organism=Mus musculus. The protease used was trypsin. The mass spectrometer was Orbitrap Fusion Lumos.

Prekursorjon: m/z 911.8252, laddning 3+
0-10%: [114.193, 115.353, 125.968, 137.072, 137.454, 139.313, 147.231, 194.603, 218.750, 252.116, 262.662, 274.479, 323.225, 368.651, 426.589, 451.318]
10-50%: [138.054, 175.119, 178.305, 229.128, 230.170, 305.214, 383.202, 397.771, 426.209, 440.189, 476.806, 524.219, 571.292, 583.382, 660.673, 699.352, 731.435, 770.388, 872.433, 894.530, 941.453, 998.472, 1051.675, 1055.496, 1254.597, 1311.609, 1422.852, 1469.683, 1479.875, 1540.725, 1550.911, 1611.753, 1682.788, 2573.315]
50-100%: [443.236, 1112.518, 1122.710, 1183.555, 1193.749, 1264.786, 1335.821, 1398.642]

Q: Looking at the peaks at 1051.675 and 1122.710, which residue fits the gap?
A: The distance between the peaks is 71.035, which fits the residue mass of alanine (A), 71.037.

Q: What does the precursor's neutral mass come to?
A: 2732.454 Da; that is (m/z − 1.00728) times 3.

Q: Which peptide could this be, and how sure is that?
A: [+304.2071]-GK[+304.2071]GTVAAAASGAAGGGGGGAGAGAPGGGR
Reliability: secure

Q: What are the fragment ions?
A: 175.119 y1 | 305.214 whole tag | 397.771 b2++ | 426.209 y5-NH3 | 443.236 y5 | 476.806 b4++ | 571.292 y7 | 699.352 y9 | 731.435 b11-H2O++ | 770.388 y10 | 941.453 y13 | 998.472 y14 | 1051.675 b5 | 1055.496 y15 | 1112.518 y16 | 1122.710 b6 | 1183.555 y17 | 1193.749 b7 | 1254.597 y18 | 1264.786 b8 | 1311.609 y19 | 1335.821 b9 | 1398.642 y20 | 1422.852 b10 | 1469.683 y21 | 1479.875 b11 | 1540.725 y22 | 1550.911 b12 | 1611.753 y23 | 1682.788 y24

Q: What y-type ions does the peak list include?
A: y1, y5, y7, y9, y10, y13, y14, y15, y16, y17, y18, y19, y20, y21, y22, y23 and y24.